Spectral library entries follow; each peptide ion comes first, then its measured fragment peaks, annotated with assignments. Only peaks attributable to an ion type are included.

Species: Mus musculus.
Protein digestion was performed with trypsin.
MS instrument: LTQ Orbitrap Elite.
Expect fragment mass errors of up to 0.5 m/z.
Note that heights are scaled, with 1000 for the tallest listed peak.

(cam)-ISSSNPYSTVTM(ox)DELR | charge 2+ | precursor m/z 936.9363
<peaks>
1616.69 : 57 [y14 M+1]
1615.77 : 115 [y14]
1528.81 : 96 [y13]
1441.65 : 120 [y12]
1328.65 : 440 [y11 M+1]
1327.66 : 1000 [y11]
1323.61 : 91 [b12-H2O]
1309.66 : 70 [y11-H2O]
1230.57 : 63 [y10]
1194.53 : 57 [b11]
1075.52 : 220 [b10-H2O]
1068.52 : 151 [y9 M+1]
1067.49 : 384 [y9]
981.63 : 85 [y8 M+1]
980.45 : 317 [y8]
976.44 : 85 [b9-H2O]
894.20 : 75 [b8 M+1]
893.32 : 145 [b8]
879.46 : 305 [y7]
875.45 : 85 [b8-H2O]
808.45 : 167 [y14²⁺]
806.33 : 165 [b7]
789.49 : 78 [b7-NH3]
781.33 : 111 [y6 M+1]
780.38 : 665 [y6]
679.28 : 146 [y5]
664.52 : 115 [y11²⁺]
546.21 : 146 [b5]
532.21 : 148 [y4]
528.24 : 240 [b5-H2O]
</peaks>
P(correct): 0.85